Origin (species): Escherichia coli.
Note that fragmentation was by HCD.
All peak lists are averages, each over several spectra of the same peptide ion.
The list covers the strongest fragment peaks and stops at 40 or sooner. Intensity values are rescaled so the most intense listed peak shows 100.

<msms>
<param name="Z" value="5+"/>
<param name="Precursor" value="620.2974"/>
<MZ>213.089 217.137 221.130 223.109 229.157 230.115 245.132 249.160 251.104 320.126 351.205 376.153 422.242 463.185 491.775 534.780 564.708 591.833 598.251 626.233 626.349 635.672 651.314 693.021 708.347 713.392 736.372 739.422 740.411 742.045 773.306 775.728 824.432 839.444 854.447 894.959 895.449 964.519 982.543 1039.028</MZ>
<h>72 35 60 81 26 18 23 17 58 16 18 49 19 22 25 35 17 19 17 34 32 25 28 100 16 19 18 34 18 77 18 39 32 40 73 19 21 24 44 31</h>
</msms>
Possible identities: {"YSPDYFTFGDVQHDKDTVKDLGFAGFK": 0.99}
Modifications: none
Chemical formula: C144H201N33O44
Theoretical neutral mass: 3096.4505 Da
Bonds covered: 14 of 26
Order not shown by the fragments: Y1-S2, P3-D4, Y5-F6, G9-D10, V11-Q12, H13-D14, K15-D16, T17-V18, L21-F23, G25-K27
Peak annotations: 693.021 y19³⁺, 223.109 a2, 742.045 y20³⁺, 854.447 y8, 213.089 internal PD, 251.104 b2, 376.153 internal PDY, 982.543 y9, 839.444 y15²⁺, 775.728 y21³⁺, 739.422 y7, 1039.028 y19²⁺, 491.775 y9²⁺, 635.672 y17³⁺, 463.185 b4, 895.449 y16-NH3²⁺ isotope, 713.392 y13²⁺, 894.959 y16-NH3²⁺, 591.833 y11²⁺, 422.242 y4, 351.205 y3, 320.126 internal FGD